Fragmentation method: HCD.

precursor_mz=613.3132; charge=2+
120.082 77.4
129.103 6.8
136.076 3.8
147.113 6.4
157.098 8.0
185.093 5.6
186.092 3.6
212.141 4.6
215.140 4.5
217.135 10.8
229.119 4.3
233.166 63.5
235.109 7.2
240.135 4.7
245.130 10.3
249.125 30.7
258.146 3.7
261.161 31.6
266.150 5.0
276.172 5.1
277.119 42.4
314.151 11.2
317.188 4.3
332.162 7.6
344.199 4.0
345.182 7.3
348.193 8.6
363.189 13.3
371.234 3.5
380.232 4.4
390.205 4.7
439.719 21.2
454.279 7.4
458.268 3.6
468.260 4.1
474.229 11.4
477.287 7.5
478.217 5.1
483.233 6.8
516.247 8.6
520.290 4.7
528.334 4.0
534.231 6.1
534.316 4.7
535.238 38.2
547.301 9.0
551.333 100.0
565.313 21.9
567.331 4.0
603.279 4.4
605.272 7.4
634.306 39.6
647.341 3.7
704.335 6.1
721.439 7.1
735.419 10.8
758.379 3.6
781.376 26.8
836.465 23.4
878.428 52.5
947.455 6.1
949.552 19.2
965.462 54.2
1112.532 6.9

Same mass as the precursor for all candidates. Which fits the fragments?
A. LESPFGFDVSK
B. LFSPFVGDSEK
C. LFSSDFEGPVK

B, sequence LFSPFVGDSEK. Count of matched b and y ions: 2 for A, 13 for B and 8 for C.

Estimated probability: 0.99
Assigned peaks: F immonium at 120.082; y1-H2O+ at 129.103; y1+ at 147.113; int(VG) at 157.098; int(SP) at 185.093; int(PF-CO) at 217.135; a2+ at 233.166; int(FS) at 235.109; int(PF) at 245.130; y2-H2O+ at 258.146; b2+ at 261.161; int(FSP-H2O) at 314.151; int(FSP) at 332.162; int(PFV) at 344.199; y3-H2O+ at 345.182; b3+ at 348.193; y3+ at 363.189; y8++ at 439.719; y9-H2O++ at 474.229; y4+ at 478.217; y9++ at 483.233; int(PFVGD) at 516.247; y5+ at 535.238; int(PFVGDS) at 603.279; y6+ at 634.306; y7+ at 781.376; y8+ at 878.428; y9-H2O+ at 947.455; y9+ at 965.462; y10+ at 1112.532